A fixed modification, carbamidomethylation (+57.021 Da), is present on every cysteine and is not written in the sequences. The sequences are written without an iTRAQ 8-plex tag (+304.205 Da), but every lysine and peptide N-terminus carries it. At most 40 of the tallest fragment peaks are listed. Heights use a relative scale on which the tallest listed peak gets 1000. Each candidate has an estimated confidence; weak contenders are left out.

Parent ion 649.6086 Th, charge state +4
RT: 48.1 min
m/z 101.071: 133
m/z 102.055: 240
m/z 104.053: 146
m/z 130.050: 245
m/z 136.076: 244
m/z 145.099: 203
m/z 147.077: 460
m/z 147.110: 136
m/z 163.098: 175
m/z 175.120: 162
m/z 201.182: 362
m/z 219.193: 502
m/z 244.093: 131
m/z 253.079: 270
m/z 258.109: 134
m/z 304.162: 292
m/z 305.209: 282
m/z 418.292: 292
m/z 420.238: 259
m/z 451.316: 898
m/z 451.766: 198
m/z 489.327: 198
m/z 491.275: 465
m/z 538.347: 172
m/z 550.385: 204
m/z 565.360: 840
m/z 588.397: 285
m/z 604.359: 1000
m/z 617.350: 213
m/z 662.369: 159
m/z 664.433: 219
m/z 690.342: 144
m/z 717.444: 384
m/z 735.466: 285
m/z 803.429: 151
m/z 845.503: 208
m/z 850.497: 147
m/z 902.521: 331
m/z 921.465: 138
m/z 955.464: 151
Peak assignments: 451.316 -> y1 +K | 565.360 -> y2 +N | 664.433 -> y3 +V | 735.466 -> y4 +A | 420.238 -> b1 +D | 491.275 -> b2 +A | 604.359 -> b3 +I | 717.444 -> b4 +L | 845.503 -> b5 +Q | 902.521 -> b6 +G | 244.093 -> internal NE | 101.071 -> immonium Q | 102.055 -> immonium E
Potential peptides:
* DAILQGLNESGTDLEAVNK: 0.99
Modified residues: only the fixed ones; Elemental formula: C97[13C]14H187N29[15N]2O39; Calculated monoisotopic mass: 2594.4013 Da; Matched intensity: 47%; Cleavages seen: 10 of 18; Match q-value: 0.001; Protein match: Putative hfb2 protein (C7M84_016463, A0A3R7PAX5); Protein positions: 84-102; Protein's organism: Penaeus vannamei; Residues whose order the peaks leave open: L7-E15

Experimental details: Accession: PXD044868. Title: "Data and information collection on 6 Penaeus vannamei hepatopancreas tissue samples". The origin of the sample is Penaeus vannamei. Sample details: material: hepatopancreas; treatment: white spot syndrome virus infection; time: 12 h post infection. For digestion, trypsin was used. Mass spectrometer: Q Exactive HF.